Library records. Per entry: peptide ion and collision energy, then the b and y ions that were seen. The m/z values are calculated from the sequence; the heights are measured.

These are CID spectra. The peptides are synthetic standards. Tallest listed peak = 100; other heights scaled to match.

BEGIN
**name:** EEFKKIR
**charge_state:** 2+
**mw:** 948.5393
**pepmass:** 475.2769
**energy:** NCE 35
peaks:
175.119:11 <y1>
259.092:14 <b2>
272.700:5 <y4^2>
288.203:24 <y2>
346.234:100 <y5^2>
388.221:5 <b6^2>
406.161:1 <b3>
410.756:27 <y6^2>
416.298:67 <y3>
544.393:23 <y4>
662.351:3 <b5>
691.461:29 <y5>
775.435:5 <b6>
END

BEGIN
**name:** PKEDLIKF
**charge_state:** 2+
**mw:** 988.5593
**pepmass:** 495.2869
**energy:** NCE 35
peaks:
166.086:14 <y1>
226.155:16 <b2>
292.158:1 <b5^2>
294.181:29 <y2>
318.192:2 <y5^2>
355.198:10 <b3>
407.265:7 <y3>
412.747:48 <b7^2>
446.761:13 <y7^2>
470.225:16 <b4>
520.349:12 <y4>
583.309:11 <b5>
635.376:8 <y5>
696.393:100 <b6>
764.419:39 <y6>
824.488:21 <b7>
892.514:6 <y7>
END

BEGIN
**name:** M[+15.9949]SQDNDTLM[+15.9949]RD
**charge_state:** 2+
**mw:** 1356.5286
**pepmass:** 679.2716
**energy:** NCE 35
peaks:
235.075:18 <b2>
290.146:60 <y2>
363.133:24 <b3>
437.181:88 <y3>
478.160:38 <b4>
550.265:68 <y4>
562.238:24 <y9^2>
592.203:28 <b5>
605.754:8 <y10^2>
612.753:100 <b10^2>
651.313:90 <y5>
707.230:36 <b6>
766.340:40 <y6>
808.278:12 <b7>
880.383:60 <y7>
921.362:12 <b8>
995.410:72 <y8>
1068.397:20 <b9>
1123.468:30 <y9>
1210.500:6 <y10>
END

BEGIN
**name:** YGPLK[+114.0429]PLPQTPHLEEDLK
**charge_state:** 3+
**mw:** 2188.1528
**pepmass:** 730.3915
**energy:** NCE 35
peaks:
260.197:23 <y2>
318.145:2 <b3>
375.224:3 <y3>
385.713:1 <b6^2>
431.229:4 <b4>
442.255:3 <b7^2>
490.782:12 <b8^2>
504.266:3 <y4>
541.280:3 <y9^2>
554.811:2 <b9^2>
605.335:4 <b10^2>
633.309:3 <y5>
653.861:61 <b11^2>
673.367:86 <b5>
710.378:5 <y12^2>
722.391:6 <b12^2>
746.393:5 <y6>
758.904:100 <y13^2>
770.420:3 <b6>
778.933:2 <b13^2>
843.454:2 <b14^2>
879.973:26 <y14^2>
883.504:18 <b7>
907.975:7 <b15^2>
936.515:3 <y15^2>
965.489:96 <b16^2>
980.556:20 <b8>
985.041:3 <y16^2>
1013.552:5 <y17^2>
1022.031:8 <b17^2>
1081.552:6 <y9>
1108.615:1 <b9>
1209.663:6 <b10>
1306.664:4 <y11>
END

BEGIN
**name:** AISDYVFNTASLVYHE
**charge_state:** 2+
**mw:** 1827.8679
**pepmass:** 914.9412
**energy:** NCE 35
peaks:
285.119:9 <y2>
387.187:3 <b4>
448.183:22 <y3>
517.251:1 <y9^2>
547.251:45 <y4>
550.251:9 <b5>
649.319:27 <b6>
660.335:18 <y5>
721.851:1 <y12^2>
747.367:39 <y6>
779.365:6 <y13^2>
796.388:16 <b7>
818.404:30 <y7>
822.881:8 <y14^2>
841.415:28 <b15^2>
879.423:15 <y15^2>
919.452:2 <y8>
1011.478:10 <b9>
1033.495:48 <y9>
1082.515:16 <b10>
1169.547:7 <b11>
1180.563:100 <y10>
1279.632:31 <y11>
1282.631:17 <b12>
1381.700:12 <b13>
1442.695:6 <y12>
1544.763:4 <b14>
1557.722:2 <y13>
1644.754:3 <y14>
END

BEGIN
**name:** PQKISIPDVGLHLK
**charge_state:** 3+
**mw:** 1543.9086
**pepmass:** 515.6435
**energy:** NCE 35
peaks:
199.132:1 <y3^2>
226.119:6 <b2>
234.152:1 <b4^2>
260.197:3 <y2>
284.184:1 <y5^2>
333.719:7 <y6^2>
334.211:6 <b6^2>
354.214:7 <b3>
382.737:2 <b7^2>
397.256:3 <y3>
439.758:100 <y8^2>
440.250:60 <b8^2>
467.298:9 <b4>
489.785:4 <b9^2>
496.300:3 <y9^2>
554.330:3 <b5>
567.361:21 <y5>
596.358:3 <y11^2>
643.367:16 <b12^2>
660.406:16 <y12^2>
666.430:19 <y6>
667.414:42 <b6>
699.909:14 <b13^2>
724.435:7 <y13^2>
781.457:9 <y7>
878.509:23 <y8>
879.493:14 <b8>
END

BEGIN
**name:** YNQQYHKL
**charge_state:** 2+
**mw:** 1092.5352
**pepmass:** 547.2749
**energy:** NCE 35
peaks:
260.197:32 <y2>
278.114:43 <b2>
397.256:22 <y3>
406.172:7 <b3>
465.743:61 <y7^2>
481.728:100 <b7^2>
534.231:2 <b4>
560.319:24 <y4>
688.378:24 <y5>
697.294:9 <b5>
816.436:34 <y6>
834.353:53 <b6>
930.479:8 <y7>
END